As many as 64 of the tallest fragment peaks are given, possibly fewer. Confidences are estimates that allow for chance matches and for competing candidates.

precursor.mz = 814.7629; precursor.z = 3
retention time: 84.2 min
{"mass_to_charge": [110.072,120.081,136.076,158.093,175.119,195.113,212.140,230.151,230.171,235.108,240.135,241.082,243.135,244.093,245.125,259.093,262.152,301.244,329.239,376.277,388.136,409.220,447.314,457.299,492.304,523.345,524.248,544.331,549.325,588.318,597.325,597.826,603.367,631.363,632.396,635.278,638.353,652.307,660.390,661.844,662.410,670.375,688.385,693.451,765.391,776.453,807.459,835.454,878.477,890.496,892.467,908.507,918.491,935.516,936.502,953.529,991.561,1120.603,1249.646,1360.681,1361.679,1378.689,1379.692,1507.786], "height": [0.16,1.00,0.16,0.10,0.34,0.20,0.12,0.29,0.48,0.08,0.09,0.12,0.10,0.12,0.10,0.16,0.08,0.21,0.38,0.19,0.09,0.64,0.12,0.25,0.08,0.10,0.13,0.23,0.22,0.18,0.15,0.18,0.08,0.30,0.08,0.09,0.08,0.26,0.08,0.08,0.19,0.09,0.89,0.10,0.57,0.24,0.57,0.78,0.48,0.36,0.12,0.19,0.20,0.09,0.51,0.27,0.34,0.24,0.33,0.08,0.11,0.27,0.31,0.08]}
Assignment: VQSSGFTK(+229.16)EEELLLQDFSR (prob. 0.99)
PTMs: a TMT 6/10/11-plex tag on K8
Molecular formula: C105[13C]4H173N26[15N]O36
Monoisotopic mass: 2441.2641 Da
Precursor mass error: +1.1 ppm
Explained intensity: 44%
Bonds covered: 11 of 18
Protein match: Translocon-associated protein subunit gamma (CK01296, Q9VL69)
Taxon: Drosophila melanogaster
Observed mass: 2441.267 Da
Fragment annotation: immonium F at 120.08 | y(1)-NH3 at 158.09 | y(1) at 175.12 | intact tag at 230.17 | y(2)-NH3 at 245.13 | y(2) at 262.15 | internal EEE at 388.14 | y(3) at 409.22 | y(4) at 524.25 | b(9)-H2O++ at 588.32 | b(9)++ at 597.33 | b(9)++ iso1 at 597.83 | y(5)-NH3 at 635.28 | y(5) at 652.31 | b(10)++ at 661.84 | y(6) at 765.39 | y(7) at 878.48 | y(8) at 991.56 | y(9) at 1120.60 | y(10) at 1249.65 | y(11)-H2O at 1360.68 | y(11)-H2O iso1 at 1361.68 | y(11) at 1378.69 | y(11) iso1 at 1379.69

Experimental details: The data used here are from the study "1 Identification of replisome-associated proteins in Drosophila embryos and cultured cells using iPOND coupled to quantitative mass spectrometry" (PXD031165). Source species: Drosophila melanogaster. Sample conditions: extract: iPOND streptavidin pull-down of EdU-labelled nascent chromatin; multiplexed conditions: EdU pulse and thymidine chase replicates. Protease for the digest: trypsin. Fragmentation technique: HCD.